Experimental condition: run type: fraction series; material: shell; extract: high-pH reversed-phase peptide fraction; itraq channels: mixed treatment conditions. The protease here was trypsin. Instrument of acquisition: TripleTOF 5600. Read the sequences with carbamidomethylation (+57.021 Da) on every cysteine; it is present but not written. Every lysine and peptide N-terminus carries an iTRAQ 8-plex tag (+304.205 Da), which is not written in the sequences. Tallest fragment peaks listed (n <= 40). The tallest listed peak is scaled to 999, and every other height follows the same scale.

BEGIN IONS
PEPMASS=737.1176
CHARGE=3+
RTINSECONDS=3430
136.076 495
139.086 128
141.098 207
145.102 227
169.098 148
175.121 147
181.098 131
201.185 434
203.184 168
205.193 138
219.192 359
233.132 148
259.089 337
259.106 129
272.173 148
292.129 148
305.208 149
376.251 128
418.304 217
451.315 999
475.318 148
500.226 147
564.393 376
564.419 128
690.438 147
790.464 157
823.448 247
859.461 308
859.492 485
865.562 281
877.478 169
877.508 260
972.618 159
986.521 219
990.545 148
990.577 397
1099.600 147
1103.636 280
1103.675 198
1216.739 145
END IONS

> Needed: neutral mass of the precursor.
The value is 2208.331 Da, the product of (m/z − 1.00728) and 3.

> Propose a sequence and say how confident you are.
1) LGDSLSLIIQTSLLK (99%)

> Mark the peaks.
| m/z | ion |
|---|---|
| 451.315 | y1 |
| 564.393 | y2 |
| 865.562 | y5 |
| 418.304 | b1 |
| 475.318 | b2 |
| 790.464 | b5 |
| 877.508 | b6 |
| 990.577 | b7 |
| 1103.675 | b8 |
| 1216.739 | b9 |
| 859.492 | b6-H2O |

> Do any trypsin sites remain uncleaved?
Missed sites: 0.

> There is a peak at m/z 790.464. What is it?
m/z 790.464 is assigned as b5, that is, the first 5 residues (LGDSL), charge 1+.

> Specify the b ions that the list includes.
b1, b2, b5, b6, b7, b8 and b9.

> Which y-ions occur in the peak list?
y1, y2 and y5.